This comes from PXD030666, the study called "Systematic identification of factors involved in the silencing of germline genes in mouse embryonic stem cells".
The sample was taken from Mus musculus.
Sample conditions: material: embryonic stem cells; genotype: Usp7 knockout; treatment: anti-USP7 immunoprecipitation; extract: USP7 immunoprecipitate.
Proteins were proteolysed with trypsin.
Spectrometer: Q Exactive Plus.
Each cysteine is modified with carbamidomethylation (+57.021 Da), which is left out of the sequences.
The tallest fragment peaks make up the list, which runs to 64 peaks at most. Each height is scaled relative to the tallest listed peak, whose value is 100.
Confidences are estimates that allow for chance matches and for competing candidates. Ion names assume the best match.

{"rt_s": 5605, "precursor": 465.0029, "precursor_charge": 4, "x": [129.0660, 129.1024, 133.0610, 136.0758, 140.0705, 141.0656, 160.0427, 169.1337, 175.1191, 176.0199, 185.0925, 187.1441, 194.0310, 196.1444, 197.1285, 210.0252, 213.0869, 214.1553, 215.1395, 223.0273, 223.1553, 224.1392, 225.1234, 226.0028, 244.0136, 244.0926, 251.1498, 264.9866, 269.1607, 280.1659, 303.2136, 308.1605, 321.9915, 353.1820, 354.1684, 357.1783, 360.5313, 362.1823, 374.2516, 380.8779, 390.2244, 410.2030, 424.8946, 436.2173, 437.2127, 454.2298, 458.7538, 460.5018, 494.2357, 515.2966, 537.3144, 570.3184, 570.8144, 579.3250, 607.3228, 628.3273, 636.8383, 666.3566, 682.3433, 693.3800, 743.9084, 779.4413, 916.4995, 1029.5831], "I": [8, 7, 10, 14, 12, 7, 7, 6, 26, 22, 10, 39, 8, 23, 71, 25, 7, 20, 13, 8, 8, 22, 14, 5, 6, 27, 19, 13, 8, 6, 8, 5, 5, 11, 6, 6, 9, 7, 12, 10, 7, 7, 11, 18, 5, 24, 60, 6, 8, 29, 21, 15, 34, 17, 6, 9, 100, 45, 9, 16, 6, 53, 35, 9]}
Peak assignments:
  175.12 y1
  303.21 y2
  374.25 y3
  537.31 y4
  269.16 y4++
  666.36 y5
  779.44 y6
  390.22 y6++
  916.50 y7
  458.75 y7++
  1029.58 y8
  515.30 y8++
  579.33 y9++
  636.84 y10++
  424.89 y10+++
  693.38 y11++
  743.91 y12++
  570.32 y9-H2O++
  570.81 y9-NH3++
  628.33 y10-NH3++
  224.14 b2-H2O
  225.12 b2-NH3
  353.18 b3-H2O
  354.17 b3-NH3
  454.23 b4-H2O
  682.34 b6-H2O
  214.16 a2
  460.50 precursor-H2O++++
  187.14 int. TI-CO
  197.13 int. TI-H2O
  215.14 int. TI
  223.16 int. LH-CO
  244.09 int. DQ
  251.15 int. LH
  357.18 int. IDQ
  494.24 int. DQLH
  136.08 Imm-Y
ID: QLETIDQLHLEYAKR - 0.99
Mods: none
Theoretical neutral mass: 1855.9792 Da
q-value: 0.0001
Protein match: Alpha-actinin-4 (Actn4, P57780)
Location: 523-537
Organism: Mus musculus
Residues the ladder does not order: Q1-E3